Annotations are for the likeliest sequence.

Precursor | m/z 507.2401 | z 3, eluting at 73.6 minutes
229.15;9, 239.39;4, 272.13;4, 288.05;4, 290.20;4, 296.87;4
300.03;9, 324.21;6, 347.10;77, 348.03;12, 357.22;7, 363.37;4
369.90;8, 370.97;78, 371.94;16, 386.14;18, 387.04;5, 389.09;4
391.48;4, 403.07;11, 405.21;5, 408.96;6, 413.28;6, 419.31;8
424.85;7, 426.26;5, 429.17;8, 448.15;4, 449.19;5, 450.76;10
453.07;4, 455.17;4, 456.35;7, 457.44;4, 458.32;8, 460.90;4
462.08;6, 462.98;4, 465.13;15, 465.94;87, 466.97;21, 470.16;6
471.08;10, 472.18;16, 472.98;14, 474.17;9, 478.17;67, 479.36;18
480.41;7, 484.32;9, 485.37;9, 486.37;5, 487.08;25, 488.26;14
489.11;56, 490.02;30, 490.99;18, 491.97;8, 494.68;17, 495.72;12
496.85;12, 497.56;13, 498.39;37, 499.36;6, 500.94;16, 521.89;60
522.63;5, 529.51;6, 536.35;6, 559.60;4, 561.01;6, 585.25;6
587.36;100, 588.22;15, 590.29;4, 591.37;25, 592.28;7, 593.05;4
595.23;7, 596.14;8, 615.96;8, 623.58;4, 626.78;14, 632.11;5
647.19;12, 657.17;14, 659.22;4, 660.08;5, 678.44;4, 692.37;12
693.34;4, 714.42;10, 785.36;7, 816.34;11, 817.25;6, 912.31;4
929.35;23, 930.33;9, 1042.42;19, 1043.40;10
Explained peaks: 290.20 y2; 347.10 y3; 478.17 y4; 591.37 y5; 403.07 b4; 929.35 b9; 465.13 b9^2+; 1042.42 b10; 521.89 b10^2+; 587.36 b11^2+; 489.11 a5; 816.34 b8 or y7-17; 479.36 y4 13C; 592.28 y5 13C; 930.33 b9 13C; 1043.40 b10 13C
Match: DSAENLGELLMGDR (99%)
PTMs: none
Matched intensity: 37%
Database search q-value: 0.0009

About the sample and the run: Protease used: trypsin. Fragment ions were generated by CID. Expect fragment mass errors of up to 0.5 m/z.